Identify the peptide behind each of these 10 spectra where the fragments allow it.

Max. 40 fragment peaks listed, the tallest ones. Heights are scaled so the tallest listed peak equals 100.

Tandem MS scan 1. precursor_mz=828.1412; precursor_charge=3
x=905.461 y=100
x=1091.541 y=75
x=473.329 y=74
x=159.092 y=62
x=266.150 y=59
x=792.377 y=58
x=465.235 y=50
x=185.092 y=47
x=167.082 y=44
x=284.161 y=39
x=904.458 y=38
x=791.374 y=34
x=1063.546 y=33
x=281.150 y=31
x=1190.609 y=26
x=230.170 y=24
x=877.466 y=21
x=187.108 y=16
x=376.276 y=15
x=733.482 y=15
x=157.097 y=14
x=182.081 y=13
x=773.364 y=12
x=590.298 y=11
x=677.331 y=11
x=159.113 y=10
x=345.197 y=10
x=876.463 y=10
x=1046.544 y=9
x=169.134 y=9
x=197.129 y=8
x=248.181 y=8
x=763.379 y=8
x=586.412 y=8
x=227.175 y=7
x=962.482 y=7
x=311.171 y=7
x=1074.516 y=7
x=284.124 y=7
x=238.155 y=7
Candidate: LLEAQIASGGVVDPVNSVFLPK[TMT6plex]
Est. probability: 60%
Competing matches: anything else (40%)
Assignments: {"y1": 376.276, "y2": 473.329, "y3": 586.412, "y4": 733.482, "b2": 227.175, "whole tag": 230.170}

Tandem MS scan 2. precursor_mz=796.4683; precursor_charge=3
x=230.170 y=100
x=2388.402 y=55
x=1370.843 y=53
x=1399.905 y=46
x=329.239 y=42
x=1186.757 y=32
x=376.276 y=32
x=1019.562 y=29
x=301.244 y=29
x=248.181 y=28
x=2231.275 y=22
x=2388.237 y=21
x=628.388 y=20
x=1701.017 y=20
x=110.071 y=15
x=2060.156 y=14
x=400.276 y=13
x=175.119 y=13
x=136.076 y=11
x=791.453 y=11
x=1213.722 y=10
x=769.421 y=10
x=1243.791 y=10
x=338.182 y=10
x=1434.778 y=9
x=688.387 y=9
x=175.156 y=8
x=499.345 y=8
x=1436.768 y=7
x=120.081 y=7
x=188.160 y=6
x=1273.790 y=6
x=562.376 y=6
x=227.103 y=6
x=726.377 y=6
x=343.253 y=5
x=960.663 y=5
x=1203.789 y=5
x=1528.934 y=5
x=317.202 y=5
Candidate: [TMT6plex]-VPFN[Deamidated]GQDPVK[TMT6plex]GQVSVK[TMT6plex]
Est. probability: 75%
Competing matches: anything else (25%)
Assignments: {"y1": 376.276, "y3": 562.376, "y7": 1203.789, "y9": 1399.905, "b1": 329.239, "b4": 688.387, "y7-NH3": 1186.757, "a1": 301.244, "imm(F)": 120.081, "whole tag": 230.170}

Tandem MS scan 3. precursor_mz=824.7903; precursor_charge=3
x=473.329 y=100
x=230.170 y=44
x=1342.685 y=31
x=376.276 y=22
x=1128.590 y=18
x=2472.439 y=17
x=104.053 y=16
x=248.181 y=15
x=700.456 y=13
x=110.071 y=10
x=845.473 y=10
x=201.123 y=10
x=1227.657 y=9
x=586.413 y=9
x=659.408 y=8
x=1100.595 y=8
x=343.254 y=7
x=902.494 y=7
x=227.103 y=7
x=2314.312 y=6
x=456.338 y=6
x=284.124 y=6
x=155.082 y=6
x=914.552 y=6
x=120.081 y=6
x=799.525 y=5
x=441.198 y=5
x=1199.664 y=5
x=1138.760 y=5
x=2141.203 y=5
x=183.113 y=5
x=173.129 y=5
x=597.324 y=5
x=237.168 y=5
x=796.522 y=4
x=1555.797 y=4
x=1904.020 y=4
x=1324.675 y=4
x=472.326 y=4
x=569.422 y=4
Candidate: ISMPGFK[TMT6plex]GEGPEVDVNLPK[TMT6plex]
Est. probability: 90%
Competing matches: none
Assignments: {"y1": 376.276, "y2": 473.329, "y2^2+": 237.168, "y3": 586.413, "y4": 700.456, "y5": 799.525, "y6": 914.552, "y16": 2141.203, "b2": 201.123, "b2-H2O": 183.113, "a2": 173.129, "int(PG)": 155.082, "int(PE)": 227.103, "int(EGP)": 284.124, "int(PEVD)": 441.198, "int(PGFK[TMT6plex])": 659.408, "int(PGFK[TMT6plex]GE)": 845.473, "imm(M)": 104.053, "imm(F)": 120.081, "whole tag": 230.170}

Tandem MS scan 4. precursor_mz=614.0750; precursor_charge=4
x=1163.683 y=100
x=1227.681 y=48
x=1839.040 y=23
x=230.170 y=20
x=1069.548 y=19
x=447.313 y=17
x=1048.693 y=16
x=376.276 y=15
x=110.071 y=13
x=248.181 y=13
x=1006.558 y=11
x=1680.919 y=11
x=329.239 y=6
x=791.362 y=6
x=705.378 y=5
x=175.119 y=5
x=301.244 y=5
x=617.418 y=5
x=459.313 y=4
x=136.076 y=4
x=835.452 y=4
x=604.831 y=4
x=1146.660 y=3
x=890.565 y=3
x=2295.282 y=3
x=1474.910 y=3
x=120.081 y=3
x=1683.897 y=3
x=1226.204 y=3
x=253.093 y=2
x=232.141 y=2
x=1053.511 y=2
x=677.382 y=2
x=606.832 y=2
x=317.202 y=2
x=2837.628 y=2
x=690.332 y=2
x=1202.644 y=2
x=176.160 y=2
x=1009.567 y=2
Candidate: TGISHGHTVYVVHDGFEGLAK[TMT6plex]
Est. probability: 90%
Competing matches: none
Assignments: {"y1": 376.276, "y2": 447.313, "y4": 617.418, "y9": 1202.644, "b7": 690.332, "b10": 1053.511, "imm(H)": 110.071, "imm(F)": 120.081, "imm(Y)": 136.076, "whole tag": 230.170}

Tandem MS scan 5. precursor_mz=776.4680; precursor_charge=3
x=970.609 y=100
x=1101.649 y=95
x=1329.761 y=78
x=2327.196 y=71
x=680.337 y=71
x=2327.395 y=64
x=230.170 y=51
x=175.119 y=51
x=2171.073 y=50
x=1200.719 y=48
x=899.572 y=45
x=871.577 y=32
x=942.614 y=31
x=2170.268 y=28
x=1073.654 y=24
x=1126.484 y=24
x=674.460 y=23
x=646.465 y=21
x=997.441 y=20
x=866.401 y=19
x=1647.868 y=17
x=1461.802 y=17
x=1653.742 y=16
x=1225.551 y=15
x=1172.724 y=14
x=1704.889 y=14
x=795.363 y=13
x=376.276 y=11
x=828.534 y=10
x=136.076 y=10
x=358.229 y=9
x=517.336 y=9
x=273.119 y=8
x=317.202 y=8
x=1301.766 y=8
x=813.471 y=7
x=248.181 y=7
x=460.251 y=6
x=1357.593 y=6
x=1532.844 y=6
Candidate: [TMT6plex]-QVSGELK[TMT6plex]GPGVDVNLK[TMT6plex]
Est. probability: 40%
Competing matches: anything else (60%)
Assignments: {"y1": 376.276, "b1": 358.229, "b7": 1200.719, "b12^2+": 813.471, "parent": 2327.395, "whole tag": 230.170}

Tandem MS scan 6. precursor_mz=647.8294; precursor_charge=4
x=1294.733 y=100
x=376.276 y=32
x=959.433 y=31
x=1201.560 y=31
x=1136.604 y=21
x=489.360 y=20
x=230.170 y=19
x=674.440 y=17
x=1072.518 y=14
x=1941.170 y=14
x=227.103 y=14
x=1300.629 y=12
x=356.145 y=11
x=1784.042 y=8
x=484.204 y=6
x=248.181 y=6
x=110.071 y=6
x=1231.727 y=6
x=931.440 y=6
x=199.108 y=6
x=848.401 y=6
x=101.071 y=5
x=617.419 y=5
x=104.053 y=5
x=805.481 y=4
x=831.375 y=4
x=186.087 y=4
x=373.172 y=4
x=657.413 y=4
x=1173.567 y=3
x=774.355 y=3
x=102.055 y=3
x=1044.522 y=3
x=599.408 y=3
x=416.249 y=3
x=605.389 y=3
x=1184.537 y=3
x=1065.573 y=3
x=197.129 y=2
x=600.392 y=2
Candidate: HLEHQEGQLEVPEEQMGQLK[TMT6plex]
Est. probability: 99%
Competing matches: none
Assignments: {"y1": 376.276, "y2": 489.360, "y3": 617.419, "y4": 674.440, "y5": 805.481, "b6": 774.355, "b7": 831.375, "b8": 959.433, "b9": 1072.518, "b10": 1201.560, "b11": 1300.629, "y3-H2O": 599.408, "y3-NH3": 600.392, "y4-NH3": 657.413, "b10-NH3": 1184.537, "a8": 931.440, "a9": 1044.522, "a10": 1173.567, "int(GQ)": 186.087, "int(VP)": 197.129, "int(PE-CO)": 199.108, "int(PE)": 227.103, "int(PEE)": 356.145, "int(PEEQ)": 484.204, "imm(Q)": 101.071, "imm(E)": 102.055, "imm(M)": 104.053, "imm(H)": 110.071, "whole tag": 230.170}

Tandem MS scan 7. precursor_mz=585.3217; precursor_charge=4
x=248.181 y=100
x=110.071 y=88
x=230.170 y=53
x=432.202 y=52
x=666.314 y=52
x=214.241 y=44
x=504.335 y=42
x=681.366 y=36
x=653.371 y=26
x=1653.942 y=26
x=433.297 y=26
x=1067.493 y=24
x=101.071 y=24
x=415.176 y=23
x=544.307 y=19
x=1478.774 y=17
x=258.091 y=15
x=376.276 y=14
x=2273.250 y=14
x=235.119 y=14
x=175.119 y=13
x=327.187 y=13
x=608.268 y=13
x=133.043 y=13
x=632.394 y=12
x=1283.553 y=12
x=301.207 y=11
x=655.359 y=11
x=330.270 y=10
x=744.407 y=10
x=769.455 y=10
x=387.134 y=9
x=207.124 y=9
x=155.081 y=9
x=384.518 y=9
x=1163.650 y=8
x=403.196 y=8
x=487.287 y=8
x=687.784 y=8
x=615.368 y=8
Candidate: EADK[TMT6plex]AVQGFHTGVHQAGK[TMT6plex]
Est. probability: 90%
Competing matches: none
Assignments: {"y1": 376.276, "y2": 433.297, "y3": 504.335, "y4": 632.394, "y5": 769.455, "y9": 1163.650, "b5": 744.407, "y4-NH3": 615.368, "y12-NH3": 1478.774, "b4-H2O": 655.359, "imm(Q)": 101.071, "imm(H)": 110.071, "whole tag": 230.170}

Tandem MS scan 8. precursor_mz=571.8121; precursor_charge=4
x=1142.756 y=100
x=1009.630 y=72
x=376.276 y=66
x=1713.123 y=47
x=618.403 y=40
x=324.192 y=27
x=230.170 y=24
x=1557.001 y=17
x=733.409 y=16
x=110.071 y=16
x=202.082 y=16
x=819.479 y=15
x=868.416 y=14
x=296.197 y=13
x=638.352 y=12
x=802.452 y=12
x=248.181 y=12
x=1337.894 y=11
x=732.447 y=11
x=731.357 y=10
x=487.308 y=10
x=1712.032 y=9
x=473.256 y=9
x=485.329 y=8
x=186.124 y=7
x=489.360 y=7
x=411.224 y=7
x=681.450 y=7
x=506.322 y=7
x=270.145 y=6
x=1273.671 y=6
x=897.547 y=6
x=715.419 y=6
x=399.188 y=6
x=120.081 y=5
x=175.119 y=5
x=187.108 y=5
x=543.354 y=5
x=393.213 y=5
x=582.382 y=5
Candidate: NVTGILWNLSSSDHLK[TMT6plex]DR
Est. probability: 60%
Competing matches: anything else (40%)
Assignments: {"y1": 175.119, "y5": 897.547, "y9": 1273.671, "y14^3+": 638.352, "a2": 186.124, "imm(H)": 110.071, "whole tag": 230.170}

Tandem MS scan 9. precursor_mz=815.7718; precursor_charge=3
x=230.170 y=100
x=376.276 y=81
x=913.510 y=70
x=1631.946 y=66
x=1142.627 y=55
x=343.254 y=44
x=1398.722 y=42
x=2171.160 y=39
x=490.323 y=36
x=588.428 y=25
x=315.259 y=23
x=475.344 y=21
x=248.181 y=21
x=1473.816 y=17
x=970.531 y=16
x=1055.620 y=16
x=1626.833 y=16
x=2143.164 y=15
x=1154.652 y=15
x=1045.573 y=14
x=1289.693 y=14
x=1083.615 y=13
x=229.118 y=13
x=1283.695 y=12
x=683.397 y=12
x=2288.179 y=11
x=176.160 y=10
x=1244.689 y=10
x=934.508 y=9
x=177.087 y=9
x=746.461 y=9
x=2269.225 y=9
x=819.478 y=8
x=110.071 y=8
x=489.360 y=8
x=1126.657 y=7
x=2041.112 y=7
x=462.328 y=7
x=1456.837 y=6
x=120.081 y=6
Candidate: [TMT6plex]-ARPFPDGLAEDIDK[TMT6plex]GEVSA
Est. probability: 99%
Competing matches: none
Assignments: {"y2": 177.087, "y6": 819.478, "y7": 934.508, "b6": 913.510, "b7": 970.531, "b8": 1083.615, "b9": 1154.652, "b10": 1283.695, "b11": 1398.722, "b13": 1626.833, "b15": 2041.112, "b17": 2269.225, "a8": 1055.620, "a9": 1126.657, "imm(F)": 120.081, "whole tag": 230.170}

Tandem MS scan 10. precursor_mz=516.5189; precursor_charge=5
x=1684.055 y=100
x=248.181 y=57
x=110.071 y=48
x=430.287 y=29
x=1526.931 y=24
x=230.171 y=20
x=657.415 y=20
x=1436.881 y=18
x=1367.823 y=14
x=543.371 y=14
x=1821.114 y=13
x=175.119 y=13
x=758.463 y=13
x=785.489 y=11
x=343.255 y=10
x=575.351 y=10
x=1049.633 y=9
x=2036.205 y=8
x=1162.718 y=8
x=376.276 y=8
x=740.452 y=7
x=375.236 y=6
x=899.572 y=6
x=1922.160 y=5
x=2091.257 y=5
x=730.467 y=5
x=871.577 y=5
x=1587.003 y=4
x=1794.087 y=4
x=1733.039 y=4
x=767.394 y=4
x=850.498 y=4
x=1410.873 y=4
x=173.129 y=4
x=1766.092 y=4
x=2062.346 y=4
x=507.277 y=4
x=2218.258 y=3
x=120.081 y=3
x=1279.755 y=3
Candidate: [TMT6plex]-KVLLLK[TMT6plex]EDHEGLGISITVR
Est. probability: 35%
Competing matches: anything else (65%)
Assignments: {"y1": 175.119, "y3": 375.236, "y5": 575.351, "b15": 2091.257, "imm(H)": 110.071, "whole tag": 230.171}

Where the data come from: Material from Homo sapiens was analysed. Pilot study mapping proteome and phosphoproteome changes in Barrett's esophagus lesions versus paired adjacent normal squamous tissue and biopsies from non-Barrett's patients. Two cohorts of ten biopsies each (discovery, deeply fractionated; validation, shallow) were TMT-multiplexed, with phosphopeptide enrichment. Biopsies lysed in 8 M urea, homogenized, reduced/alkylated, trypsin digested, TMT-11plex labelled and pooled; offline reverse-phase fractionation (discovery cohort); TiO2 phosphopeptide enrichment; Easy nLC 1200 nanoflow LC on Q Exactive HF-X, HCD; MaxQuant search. Digestion protease: trypsin. The spectra were recorded on Q Exactive HF-X. Where isotope peaks gave a fragment's charge, it was converted to its singly charged m/z.